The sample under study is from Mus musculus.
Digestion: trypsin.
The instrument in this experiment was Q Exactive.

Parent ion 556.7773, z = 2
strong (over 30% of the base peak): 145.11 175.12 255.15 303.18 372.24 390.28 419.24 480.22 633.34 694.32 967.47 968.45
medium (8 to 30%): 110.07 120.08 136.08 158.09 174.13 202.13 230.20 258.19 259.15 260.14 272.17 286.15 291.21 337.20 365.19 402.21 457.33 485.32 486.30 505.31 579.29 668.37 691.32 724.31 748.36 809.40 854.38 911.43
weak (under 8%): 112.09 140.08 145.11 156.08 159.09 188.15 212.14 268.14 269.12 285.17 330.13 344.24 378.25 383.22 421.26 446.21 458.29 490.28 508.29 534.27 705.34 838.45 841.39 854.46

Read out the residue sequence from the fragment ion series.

The 2+ precursor at m/z 556.7773 corresponds to a neutral mass of 1111.540 Da.

The y series goes from the C-terminus, and its starting value is water plus a proton (19.018):
y1 175.12: +156.10 = R
y2 272.17: +97.05 = P
y3 419.24: +147.07 = F
y4 534.27: +115.03 = D
y5 633.34: +99.07 = V
y6 748.36: +115.02 = D
y7 911.43: +163.07 = Y
What remains between the final y ion and the whole peptide (MH+)? 201.12 = G with the terminal +144.10

b ladder (N-terminus first), start = proton (1.007):
b1 202.13: +201.12 = G with the terminal +144.10
b2 365.19: +163.06 = Y
b3 480.22: +115.03 = D
b4 579.29: +99.07 = V
b5 694.32: +115.03 = D
b6 841.39: +147.07 = F
From: last b ion; to: whole peptide (MH+ - H2O); difference: 253.15 = a gap (could be P + R, in either order)

The assignment is (+144.10)-GYDVDFPR, and calculation gives its mass as 1111.542 Da.

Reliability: 99%
Assignments: imm R-NH3 at 112.09; imm F at 120.08; imm Y at 136.08; intact tag at 145.11; y1-NH3 at 158.09; a1 at 174.13; y1 at 175.12; b1 at 202.13; y2-NH3 at 255.15; y2 at 272.17; DVD internal at 330.13; a2 at 337.20; b2 at 365.19; y3-NH3 at 402.21; y3 at 419.24; b3 at 480.22; y4 at 534.27; b4 at 579.29; y5 at 633.34; b5 at 694.32; y6 at 748.36; b6 at 841.39; y7 at 911.43